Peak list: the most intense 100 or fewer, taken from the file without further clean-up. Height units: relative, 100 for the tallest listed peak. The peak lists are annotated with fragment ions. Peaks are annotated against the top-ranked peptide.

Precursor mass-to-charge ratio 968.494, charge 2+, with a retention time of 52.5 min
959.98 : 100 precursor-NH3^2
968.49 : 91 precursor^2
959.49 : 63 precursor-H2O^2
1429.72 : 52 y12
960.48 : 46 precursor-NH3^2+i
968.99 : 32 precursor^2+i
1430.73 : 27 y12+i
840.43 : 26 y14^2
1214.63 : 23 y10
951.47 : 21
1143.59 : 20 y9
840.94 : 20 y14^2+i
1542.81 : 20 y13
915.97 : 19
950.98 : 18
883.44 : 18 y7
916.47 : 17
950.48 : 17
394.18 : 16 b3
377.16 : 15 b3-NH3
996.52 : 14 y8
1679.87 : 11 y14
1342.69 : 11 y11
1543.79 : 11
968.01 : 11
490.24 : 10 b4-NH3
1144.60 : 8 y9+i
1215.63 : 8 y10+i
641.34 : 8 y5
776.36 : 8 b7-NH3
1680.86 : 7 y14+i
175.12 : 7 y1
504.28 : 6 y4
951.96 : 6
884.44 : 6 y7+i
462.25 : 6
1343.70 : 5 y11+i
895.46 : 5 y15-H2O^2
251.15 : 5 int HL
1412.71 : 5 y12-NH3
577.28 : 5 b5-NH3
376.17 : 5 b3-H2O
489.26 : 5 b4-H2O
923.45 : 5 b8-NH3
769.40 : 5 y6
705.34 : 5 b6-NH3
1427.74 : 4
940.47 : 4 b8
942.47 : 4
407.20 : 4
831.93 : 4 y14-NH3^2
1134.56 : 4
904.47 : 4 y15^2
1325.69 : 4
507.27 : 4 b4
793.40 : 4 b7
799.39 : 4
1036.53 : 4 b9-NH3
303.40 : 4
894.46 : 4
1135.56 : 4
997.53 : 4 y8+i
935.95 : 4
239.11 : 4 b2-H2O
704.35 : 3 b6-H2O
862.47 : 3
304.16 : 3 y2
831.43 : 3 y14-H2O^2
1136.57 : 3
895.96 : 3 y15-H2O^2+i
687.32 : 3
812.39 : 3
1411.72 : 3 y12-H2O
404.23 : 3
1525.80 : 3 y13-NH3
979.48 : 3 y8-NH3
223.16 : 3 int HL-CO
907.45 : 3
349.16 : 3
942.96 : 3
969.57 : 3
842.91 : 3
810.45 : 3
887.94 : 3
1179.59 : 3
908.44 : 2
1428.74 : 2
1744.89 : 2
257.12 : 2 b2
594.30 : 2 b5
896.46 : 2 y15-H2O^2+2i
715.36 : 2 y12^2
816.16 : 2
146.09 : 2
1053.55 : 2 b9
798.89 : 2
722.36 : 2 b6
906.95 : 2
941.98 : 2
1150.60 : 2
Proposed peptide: QQHLSQAFINQHTVER [very strong]
Modifications: none
Molecular formula: C83H130N28O26
Matched intensity: 78%
Bonds covered: 14 of 15
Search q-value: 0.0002
Protein's organism: Homo sapiens

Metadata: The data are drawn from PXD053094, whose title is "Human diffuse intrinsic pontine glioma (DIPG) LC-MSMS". Sample: Homo sapiens. Recorded for this sample: material: anti-Flag immunoprecipitate from whole-cell lysate; extract: Flag affinity pull-down, SDS-PAGE gel bands. Proteolysis was carried out with trypsin. These are HCD spectra acquired on Q Exactive HF.